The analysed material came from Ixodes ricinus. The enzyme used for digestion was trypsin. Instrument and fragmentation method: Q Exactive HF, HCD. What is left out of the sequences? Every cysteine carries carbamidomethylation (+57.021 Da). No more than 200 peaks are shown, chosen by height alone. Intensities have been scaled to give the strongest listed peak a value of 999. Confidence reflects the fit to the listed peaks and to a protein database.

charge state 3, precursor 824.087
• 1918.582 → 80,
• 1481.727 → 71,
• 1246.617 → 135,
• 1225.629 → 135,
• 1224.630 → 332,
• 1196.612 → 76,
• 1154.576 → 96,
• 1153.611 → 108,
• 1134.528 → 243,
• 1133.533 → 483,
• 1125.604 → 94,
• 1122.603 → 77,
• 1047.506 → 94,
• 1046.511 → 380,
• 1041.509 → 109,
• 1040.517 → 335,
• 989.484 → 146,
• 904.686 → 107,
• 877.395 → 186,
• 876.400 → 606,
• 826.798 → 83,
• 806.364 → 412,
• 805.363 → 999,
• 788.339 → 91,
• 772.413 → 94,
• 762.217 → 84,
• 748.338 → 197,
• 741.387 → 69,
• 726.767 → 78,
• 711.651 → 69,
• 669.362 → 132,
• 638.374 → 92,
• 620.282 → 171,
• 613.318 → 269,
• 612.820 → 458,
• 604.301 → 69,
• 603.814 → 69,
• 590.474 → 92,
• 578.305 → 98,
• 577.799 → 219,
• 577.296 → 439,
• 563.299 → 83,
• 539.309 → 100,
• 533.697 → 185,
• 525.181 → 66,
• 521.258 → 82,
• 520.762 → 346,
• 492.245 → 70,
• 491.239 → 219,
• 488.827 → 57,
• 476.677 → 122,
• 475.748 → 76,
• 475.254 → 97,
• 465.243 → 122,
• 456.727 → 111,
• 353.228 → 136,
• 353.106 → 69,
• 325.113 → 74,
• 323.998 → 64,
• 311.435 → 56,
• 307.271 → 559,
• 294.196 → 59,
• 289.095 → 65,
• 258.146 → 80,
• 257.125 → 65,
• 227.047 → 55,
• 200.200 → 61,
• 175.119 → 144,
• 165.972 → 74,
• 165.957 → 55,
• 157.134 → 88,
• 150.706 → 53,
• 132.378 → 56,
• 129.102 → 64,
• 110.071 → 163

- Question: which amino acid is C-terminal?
  That is arginine (R).

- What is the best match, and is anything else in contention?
  RPVWVNCQLALSGLAGQEGCVR 99%

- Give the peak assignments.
  175.119 y1 | 257.125 AGQ internal | 258.146 LSG internal | 289.095 CQ internal | 353.228 b3 | 456.727 b7++ | 491.239 y4 | 492.245 y4 isotope | 520.762 b8++ | 539.309 b4 | 577.296 b9++ | 577.799 b9++ isotope | 578.305 b9++ 2nd isotope | 603.814 b10-H2O++ | 604.301 b10-NH3++ | 612.820 b10++ | 613.318 b10++ isotope | 620.282 y5 | 638.374 b5 | 669.362 b11++ | 741.387 b13++ | 748.338 y6 | 788.339 y7-NH3 | 805.363 y7 | 806.364 y7 isotope | 876.400 y8 | 989.484 y9 | 1040.517 b8 | 1046.511 y10 | 1047.506 y10 isotope | 1125.604 a9 | 1133.533 y11 | 1134.528 y11 isotope | 1153.611 b9 | 1224.630 b10 | 1225.629 b10 isotope | 1246.617 y12